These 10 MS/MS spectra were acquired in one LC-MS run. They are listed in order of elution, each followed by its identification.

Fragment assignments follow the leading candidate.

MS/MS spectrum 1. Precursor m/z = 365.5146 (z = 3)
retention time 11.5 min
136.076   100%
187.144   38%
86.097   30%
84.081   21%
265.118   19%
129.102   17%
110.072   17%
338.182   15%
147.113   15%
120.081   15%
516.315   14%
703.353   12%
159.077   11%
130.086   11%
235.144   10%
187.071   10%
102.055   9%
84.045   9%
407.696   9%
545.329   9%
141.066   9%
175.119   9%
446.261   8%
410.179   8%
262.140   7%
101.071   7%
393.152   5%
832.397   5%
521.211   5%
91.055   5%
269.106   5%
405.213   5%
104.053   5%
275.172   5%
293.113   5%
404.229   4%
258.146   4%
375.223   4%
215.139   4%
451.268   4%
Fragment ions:
y1 +K 147.113
y6 703.353
y7 +E 832.397
y1-H2O 129.102
y1-NH3 130.086
y3-H2O 404.229
y3-NH3 405.213
y7-H2O++ 407.696
a2 235.144
internal GSHQ 410.179
immonium E-H2O 84.045
immonium K-NH3 84.081
immonium Q 101.071
immonium E 102.055
immonium H 110.072
immonium F 120.081
immonium Y 136.076
Best candidate: VYEGSHQFK
Confidence: probable, 90%
Mods: none; Chemical formula: C50H71N13O15

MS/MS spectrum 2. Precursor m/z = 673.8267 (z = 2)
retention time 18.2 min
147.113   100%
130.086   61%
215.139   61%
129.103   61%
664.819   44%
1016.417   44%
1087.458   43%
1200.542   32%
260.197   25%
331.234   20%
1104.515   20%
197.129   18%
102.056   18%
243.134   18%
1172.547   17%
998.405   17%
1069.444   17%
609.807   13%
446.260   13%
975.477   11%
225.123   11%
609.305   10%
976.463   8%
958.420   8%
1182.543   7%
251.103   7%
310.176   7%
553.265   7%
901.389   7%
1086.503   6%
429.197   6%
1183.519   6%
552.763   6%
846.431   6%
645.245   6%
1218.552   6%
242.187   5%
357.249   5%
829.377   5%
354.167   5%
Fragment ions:
y1 +K 147.113
y2 +L 260.197
y3 +A 331.234
y4 +D 446.260
y7 +ERD 846.431
y8 +E 975.477
y9 +E 1104.515
y9++ 552.763
y10++ +L 609.305
b2 +EL 243.134
b7 901.389
b8 +D 1016.417
b9 +A 1087.458
b10 +L 1200.542
y1-H2O 129.103
y1-NH3 130.086
y2-H2O 242.187
y9-H2O 1086.503
b2-H2O 225.123
b3-H2O 354.167
b8-H2O 998.405
b9-H2O 1069.444
b10-NH3 1183.519
a1 102.056
a2 215.139
a10 1172.547
precursor-H2O++ 664.819
y9++ iso1 553.265
y10++ iso1 609.807
Best candidate: ELEEERDDALK
Confidence: confident, 98%
Mods: none; Chemical formula: C55H91N15O24

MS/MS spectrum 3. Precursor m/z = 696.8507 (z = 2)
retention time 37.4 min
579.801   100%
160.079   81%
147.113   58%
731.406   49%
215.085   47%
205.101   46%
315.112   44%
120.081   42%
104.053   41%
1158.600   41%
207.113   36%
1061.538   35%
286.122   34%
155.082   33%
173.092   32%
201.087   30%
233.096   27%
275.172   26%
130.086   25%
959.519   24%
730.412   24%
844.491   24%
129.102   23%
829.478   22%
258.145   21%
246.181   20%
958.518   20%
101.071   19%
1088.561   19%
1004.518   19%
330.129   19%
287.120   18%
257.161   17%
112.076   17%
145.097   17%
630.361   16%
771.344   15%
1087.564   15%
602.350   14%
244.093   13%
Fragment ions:
y1 +K 147.113
y2 +Q 275.172
y5 +NQI 630.361
y6 +T 731.406
y7 +L 844.491
y8 +C(cam) 1004.518
y9 +G 1061.538
y10 +P 1158.600
y10++ 579.801
y1-H2O 129.102
y1-NH3 130.086
y2-H2O 257.161
y2-NH3 258.145
a2 207.113
internal PG 155.082
internal PGC(cam) 315.112
immonium Q 101.071
immonium F 120.081
Best candidate: FSPGC(cam)LTNQIQK
Confidence: confident, 99%
Mods: carbamidomethylation on C5; Chemical formula: C60H97N17O19S

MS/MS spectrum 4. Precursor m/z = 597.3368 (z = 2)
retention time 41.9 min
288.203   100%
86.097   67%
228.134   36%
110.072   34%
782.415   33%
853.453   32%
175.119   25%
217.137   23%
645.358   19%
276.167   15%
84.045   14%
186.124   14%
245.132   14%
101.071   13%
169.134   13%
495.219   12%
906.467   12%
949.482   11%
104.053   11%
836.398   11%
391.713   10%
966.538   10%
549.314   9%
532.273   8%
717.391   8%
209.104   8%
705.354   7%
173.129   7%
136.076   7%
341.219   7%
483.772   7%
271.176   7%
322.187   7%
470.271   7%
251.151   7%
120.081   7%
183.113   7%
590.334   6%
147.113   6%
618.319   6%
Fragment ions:
y1 +R 175.119
y2 +I 288.203
y4 +ED 532.273
y5 +L 645.358
y6 +H 782.415
y6++ 391.713
y7 +A 853.453
y8 +L 966.538
y8++ 483.772
b3 +AGV 228.134
b4 +L 341.219
b6 +AH 549.314
b9 +LED 906.467
y2-NH3 271.176
a2 101.071
internal AH 209.104
internal HL 251.151
internal LAH 322.187
internal HLED 495.219
immonium E-H2O 84.045
immonium L/I 86.097
immonium H 110.072
Best candidate: AGVLAHLEDIR
Confidence: confident, 99%
Mods: none; Chemical formula: C52H88N16O16

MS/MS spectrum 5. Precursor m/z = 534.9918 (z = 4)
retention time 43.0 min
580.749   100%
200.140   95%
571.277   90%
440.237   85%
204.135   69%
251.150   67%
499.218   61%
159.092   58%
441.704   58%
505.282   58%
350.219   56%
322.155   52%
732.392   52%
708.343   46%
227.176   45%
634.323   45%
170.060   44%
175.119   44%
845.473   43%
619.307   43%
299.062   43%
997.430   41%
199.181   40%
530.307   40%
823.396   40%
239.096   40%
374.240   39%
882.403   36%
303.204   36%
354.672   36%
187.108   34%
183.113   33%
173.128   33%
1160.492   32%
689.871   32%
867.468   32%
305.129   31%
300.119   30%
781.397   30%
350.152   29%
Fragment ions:
y1 +R 175.119
y4 +GHA 440.237
y5 +M 571.277
y6 +H 708.343
y6++ 354.672
y8 +SS 882.403
y8++ 441.704
y9 +D 997.430
y9++ 499.218
y10 +Y 1160.492
y10++ 580.749
b2 +WY 350.152
a2 322.155
immonium W 159.092
Best candidate: WYIC(cam)GPTVYDSSHMGHAR
Confidence: probable, 90%
Mods: carbamidomethylation on C4; Chemical formula: C94H133N27O27S2
Probable co-eluting peptide: IHVTQEDFEMAVGK (3+), giving y2 204.135, b2 251.150, y3 303.204, b3 350.219, y4 374.240, y5 505.282, y6 634.323, y7 781.397, b7 823.396

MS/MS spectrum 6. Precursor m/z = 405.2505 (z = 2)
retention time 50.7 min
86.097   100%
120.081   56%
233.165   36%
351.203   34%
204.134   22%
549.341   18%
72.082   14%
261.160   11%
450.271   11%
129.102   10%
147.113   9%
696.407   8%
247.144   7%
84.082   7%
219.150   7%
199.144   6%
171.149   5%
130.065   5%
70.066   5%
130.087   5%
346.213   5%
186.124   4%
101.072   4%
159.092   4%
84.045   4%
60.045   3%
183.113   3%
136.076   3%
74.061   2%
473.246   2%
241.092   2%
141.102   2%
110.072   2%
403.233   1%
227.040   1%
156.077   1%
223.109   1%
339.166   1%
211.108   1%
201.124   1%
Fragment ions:
y1 +K 147.113
y2 +G 204.134
y3 +F 351.203
y4 +V 450.271
y5 +V 549.341
y6 +F 696.407
b2 +LF 261.160
y1-H2O 129.102
y1-NH3 130.087
y2-H2O 186.124
a2 233.165
internal VV-CO 171.149
internal VV 199.144
internal FV-CO 219.150
internal FV 247.144
internal FVV 346.213
internal VVFG 403.233
immonium V 72.082
immonium K-NH3 84.082
immonium L/I 86.097
immonium F 120.081
Best candidate: LFVVFGK
Confidence: confident, 99%
Mods: none; Chemical formula: C42H64N8O8

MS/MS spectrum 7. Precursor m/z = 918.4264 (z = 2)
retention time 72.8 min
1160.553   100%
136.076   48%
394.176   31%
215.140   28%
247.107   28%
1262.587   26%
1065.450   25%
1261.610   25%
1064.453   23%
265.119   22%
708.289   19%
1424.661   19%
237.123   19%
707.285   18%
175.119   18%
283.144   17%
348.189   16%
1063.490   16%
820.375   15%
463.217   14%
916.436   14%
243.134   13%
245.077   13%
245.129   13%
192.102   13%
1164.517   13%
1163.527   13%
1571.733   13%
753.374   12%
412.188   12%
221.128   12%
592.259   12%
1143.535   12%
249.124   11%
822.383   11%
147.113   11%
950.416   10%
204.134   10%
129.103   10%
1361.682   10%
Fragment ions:
y1 +R 175.119
y5 753.374
y6 +Y 916.436
y7 +F 1063.490
y8 +P 1160.553
y9 +T 1261.610
y10 +Y 1424.661
y11 +F 1571.733
b2 +YT 265.119
b3 +F 412.188
y8-NH3 1143.535
b2-H2O 247.107
b3-H2O 394.176
a2 237.123
internal TF-CO 221.128
internal PF 245.129
internal TF 249.124
immonium Y 136.076
Best candidate: YTFYTPFYWQTYR
Confidence: confident, 99%
Mods: none; Chemical formula: C93H114N18O22

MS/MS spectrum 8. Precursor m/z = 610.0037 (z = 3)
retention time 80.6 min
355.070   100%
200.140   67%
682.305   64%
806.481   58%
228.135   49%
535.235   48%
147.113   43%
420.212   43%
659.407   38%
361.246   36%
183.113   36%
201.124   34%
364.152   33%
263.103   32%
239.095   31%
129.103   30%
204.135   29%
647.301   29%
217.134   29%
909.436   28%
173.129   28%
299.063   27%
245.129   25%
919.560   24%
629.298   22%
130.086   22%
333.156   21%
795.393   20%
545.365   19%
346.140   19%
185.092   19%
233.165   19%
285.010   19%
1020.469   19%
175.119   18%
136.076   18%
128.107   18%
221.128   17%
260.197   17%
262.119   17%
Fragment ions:
y1 +K 147.113
y2 +I 260.197
y3 +T 361.246
y5 +AI 545.365
y6 +N 659.407
y7 +F 806.481
y8 +I 919.560
b2 +VT 201.124
b8 909.436
y1-H2O 129.103
y1-NH3 130.086
b2-H2O 183.113
b6-H2O 647.301
a2 173.129
internal FNA 333.156
internal TFD-H2O 346.140
internal TFD 364.152
Best candidate: VTFDTTPFIFNAITIK
Confidence: confident, 99%
Mods: none; Chemical formula: C88H134N18O24
Probable co-eluting peptide: NLTTDFVQNLFDSEGK (3+), giving y2 204.135, b2 228.135, y4 420.212, y5 535.235, y6 682.305, y7 795.393

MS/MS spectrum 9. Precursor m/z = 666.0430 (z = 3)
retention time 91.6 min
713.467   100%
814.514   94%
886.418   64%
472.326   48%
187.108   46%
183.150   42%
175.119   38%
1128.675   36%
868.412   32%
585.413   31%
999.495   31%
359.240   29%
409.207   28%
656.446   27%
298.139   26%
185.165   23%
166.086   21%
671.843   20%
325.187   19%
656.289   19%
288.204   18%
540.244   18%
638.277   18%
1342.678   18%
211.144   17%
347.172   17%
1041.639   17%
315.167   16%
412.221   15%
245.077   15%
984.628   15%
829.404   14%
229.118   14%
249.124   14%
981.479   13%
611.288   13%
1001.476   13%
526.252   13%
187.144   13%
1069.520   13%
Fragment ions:
y1 +R 175.119
y2 +I 288.204
y3 +A 359.240
y4 +L 472.326
y5 +L 585.413
y6 +A 656.446
y7 +G 713.467
y8 +T 814.514
y10 +GL 984.628
y11 +G 1041.639
y12 +S 1128.675
b2 +ED 245.077
b6 656.289
b11 1069.520
b6-H2O 638.277
internal PI-CO 183.150
internal VS 187.108
internal PI 211.144
internal INS 315.167
internal PIN 325.187
internal PINS 412.221
Best candidate: EDPINSIVSGGLTGALLAIR
Confidence: confident, 99%
Mods: none; Chemical formula: C87H150N24O29
Probable co-eluting peptide: LTGTDPEATIIGAFAMFDK (3+), giving y3 409.207, y5 611.288, b9 886.418, b10 999.495

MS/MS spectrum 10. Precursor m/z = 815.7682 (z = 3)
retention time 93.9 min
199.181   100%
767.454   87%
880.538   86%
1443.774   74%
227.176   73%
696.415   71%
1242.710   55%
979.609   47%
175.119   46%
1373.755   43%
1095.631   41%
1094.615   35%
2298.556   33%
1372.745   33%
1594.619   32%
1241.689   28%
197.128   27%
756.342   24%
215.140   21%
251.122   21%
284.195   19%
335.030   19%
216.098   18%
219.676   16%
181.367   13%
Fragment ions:
y1 +R 175.119
y6 696.415
y7 +A 767.454
y8 +L 880.538
y9 +V 979.609
y11 +FD 1241.689
y12 +M 1372.745
y13 +A 1443.774
b2 +LL 227.176
a2 199.181
internal LT-H2O 197.128
internal LT 215.140
internal VLA 284.195
y12 iso1 1373.755
Best candidate: LLTSSADNSIAMFDVLAGTLLHR
Confidence: probable, 90%
Mods: none; Chemical formula: C107H177N29O34S

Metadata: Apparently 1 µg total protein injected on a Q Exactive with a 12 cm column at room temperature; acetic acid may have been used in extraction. The proteins underwent trypsin digestion. Frag. method: HCD.